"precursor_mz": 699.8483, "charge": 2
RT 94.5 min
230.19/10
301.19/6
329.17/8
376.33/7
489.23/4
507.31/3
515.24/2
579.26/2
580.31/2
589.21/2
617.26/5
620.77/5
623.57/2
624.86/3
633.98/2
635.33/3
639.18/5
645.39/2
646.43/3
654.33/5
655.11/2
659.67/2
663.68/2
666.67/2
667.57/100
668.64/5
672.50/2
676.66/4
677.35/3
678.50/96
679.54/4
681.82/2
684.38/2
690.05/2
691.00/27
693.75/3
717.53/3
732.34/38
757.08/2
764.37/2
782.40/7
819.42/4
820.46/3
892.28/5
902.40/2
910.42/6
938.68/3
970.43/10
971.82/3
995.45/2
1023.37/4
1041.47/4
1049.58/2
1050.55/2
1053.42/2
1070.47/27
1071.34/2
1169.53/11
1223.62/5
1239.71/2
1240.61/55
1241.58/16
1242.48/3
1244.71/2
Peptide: (tmt)-VC(cam)QDC(cam)MK(tmt) [0.99]
Modified residues: a TMT 6/10/11-plex tag on the N-terminus, carbamidomethylation on C2, carbamidomethylation on C5 and a TMT 6/10/11-plex tag on K7; Elemental formula: C51[13C]8H101N13[15N]2O17S3; Monoisotopic mass: 1397.6871 Da; Explained intensity: 46%; Bonds covered: 6 of 6; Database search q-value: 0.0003; Protein match: Prosaposin (Psap, P10960); Location: 196-202; Peptide ends: one end was not made by the enzyme
Peak labels:
230.19/10 = unassigned
301.19/6 = a1
329.17/8 = b1
376.33/7 = y1
489.23/4 = b2
507.31/3 = y2
515.24/2 = unassigned
579.26/2 = unassigned
580.31/2 = unassigned
589.21/2 = unassigned
617.26/5 = b3
620.77/5 = unassigned
623.57/2 = unassigned
624.86/3 = unassigned
633.98/2 = unassigned
635.33/3 = unassigned
639.18/5 = unassigned
645.39/2 = unassigned
646.43/3 = unassigned
654.33/5 = unassigned
655.11/2 = unassigned
659.67/2 = unassigned
663.68/2 = unassigned
666.67/2 = unassigned
667.57/100 = y3
668.64/5 = y3 M+1
672.50/2 = unassigned
676.66/4 = unassigned
677.35/3 = unassigned
678.50/96 = unassigned
679.54/4 = unassigned
681.82/2 = unassigned
684.38/2 = unassigned
690.05/2 = unassigned
691.00/27 = precursor-18^2+
693.75/3 = unassigned
717.53/3 = unassigned
732.34/38 = b4
757.08/2 = unassigned
764.37/2 = y4-18
782.40/7 = y4
819.42/4 = unassigned
820.46/3 = unassigned
892.28/5 = b5
902.40/2 = unassigned
910.42/6 = y5
938.68/3 = unassigned
970.43/10 = unassigned
971.82/3 = unassigned
995.45/2 = a6
1023.37/4 = b6
1041.47/4 = unassigned
1049.58/2 = unassigned
1050.55/2 = unassigned
1053.42/2 = y6-17
1070.47/27 = y6
1071.34/2 = y6 M+1
1169.53/11 = unassigned
1223.62/5 = unassigned
1239.71/2 = unassigned
1240.61/55 = unassigned
1241.58/16 = unassigned
1242.48/3 = unassigned
1244.71/2 = unassigned

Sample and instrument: Source organism: Rattus norvegicus. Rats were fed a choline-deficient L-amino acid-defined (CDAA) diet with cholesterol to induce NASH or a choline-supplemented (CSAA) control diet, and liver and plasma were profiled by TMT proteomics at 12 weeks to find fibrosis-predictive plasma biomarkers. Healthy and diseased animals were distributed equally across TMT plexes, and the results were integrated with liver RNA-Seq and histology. Experimental condition: strain: Han Wistar (RjHan:WI); time: 12 weeks on diet; diet: CDAA and CSAA animals mixed in one TMT plex. The enzyme used for digestion was trypsin. For these measurements the instrument was Orbitrap Fusion Lumos and fragmentation was done by CID. Expect fragment mass errors of up to 0.5 m/z.